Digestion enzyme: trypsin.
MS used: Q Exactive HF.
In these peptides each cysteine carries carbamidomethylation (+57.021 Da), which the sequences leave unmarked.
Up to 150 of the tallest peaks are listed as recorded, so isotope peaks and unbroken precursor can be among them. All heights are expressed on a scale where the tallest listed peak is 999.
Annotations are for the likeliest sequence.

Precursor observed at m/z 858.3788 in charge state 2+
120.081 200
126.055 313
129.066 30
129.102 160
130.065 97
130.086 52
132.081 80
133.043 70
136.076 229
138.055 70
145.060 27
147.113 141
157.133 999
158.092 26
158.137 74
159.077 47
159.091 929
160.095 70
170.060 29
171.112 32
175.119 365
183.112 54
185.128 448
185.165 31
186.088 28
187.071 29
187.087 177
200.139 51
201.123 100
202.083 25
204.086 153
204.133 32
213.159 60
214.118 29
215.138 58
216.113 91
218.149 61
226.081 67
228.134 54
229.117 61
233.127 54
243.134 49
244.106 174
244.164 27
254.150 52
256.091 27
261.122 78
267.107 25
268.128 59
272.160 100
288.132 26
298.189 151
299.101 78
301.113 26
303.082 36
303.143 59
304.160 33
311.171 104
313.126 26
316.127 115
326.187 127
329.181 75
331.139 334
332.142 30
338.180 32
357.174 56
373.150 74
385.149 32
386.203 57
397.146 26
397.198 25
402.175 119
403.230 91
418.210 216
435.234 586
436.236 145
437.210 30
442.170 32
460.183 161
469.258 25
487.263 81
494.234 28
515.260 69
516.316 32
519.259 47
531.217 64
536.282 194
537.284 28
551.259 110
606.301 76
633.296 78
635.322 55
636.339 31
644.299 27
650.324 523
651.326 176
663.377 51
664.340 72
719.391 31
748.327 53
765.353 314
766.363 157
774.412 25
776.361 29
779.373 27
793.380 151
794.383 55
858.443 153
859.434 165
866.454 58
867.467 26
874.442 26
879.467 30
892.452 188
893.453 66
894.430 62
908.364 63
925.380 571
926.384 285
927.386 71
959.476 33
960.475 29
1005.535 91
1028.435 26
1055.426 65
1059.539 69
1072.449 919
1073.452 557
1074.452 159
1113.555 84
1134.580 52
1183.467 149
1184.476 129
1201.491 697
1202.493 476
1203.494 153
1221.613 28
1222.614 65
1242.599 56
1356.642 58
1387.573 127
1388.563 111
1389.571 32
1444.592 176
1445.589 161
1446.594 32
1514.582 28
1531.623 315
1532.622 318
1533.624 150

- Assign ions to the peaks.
  175.119 y1 | 338.180 y2 | 435.234 y3 | 536.282 y4 | 650.324 y5 | 765.353 y6 | 925.380 y7 | 1072.449 y8 | 1201.491 y9 | 1387.573 y10 | 1444.592 y11 | 1531.623 y12 | 185.128 b2 | 272.160 b3 | 329.181 b4 | 515.260 b5 | 644.299 b6 | 158.092 y1-NH3 | 418.210 y3-NH3 | 519.259 y4-NH3 | 633.296 y5-NH3 | 748.327 y6-NH3 | 1055.426 y8-NH3 | 254.150 b3-H2O | 311.171 b4-H2O | 157.133 a2 | 244.164 a3 | 487.263 a5 | 145.060 internal-SG | 183.112 internal-IS-H2O | 201.123 internal-IS | 216.113 internal-GW-CO | 233.127 internal-PY-CO | 244.106 internal-GW | 261.122 internal-PY | 288.132 internal-WE-CO | 313.126 internal-SGW-H2O | 316.127 internal-WE | 331.139 internal-SGW | 373.150 internal-GWE | 460.183 internal-SGWE | 120.081 imm(F) | 133.043 imm(C(cam)) | 136.076 imm(Y) | 159.091 imm(W) | 158.137 a2 iso1 | 160.095 imm(W) iso1 | 332.142 internal-SGW iso1 | 436.236 y3 iso1 | 537.284 y4 iso1 | 651.326 y5 iso1 | 926.384 y7 iso1 | 927.386 y7 iso2 | 1073.452 y8 iso1 | 1074.452 y8 iso2 | 1202.493 y9 iso1 | 1203.494 y9 iso2 | 1445.589 y11 iso1 | 1446.594 y11 iso2 | 1532.622 y12 iso1 | 1533.624 y12 iso2

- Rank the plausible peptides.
  AISGWEFCDNTPYR
ID confidence: very high

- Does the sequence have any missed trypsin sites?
  Zero.

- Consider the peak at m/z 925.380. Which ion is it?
  Identity of m/z 925.380: y7 - the last 7 residues (CDNTPYR), charge 1+.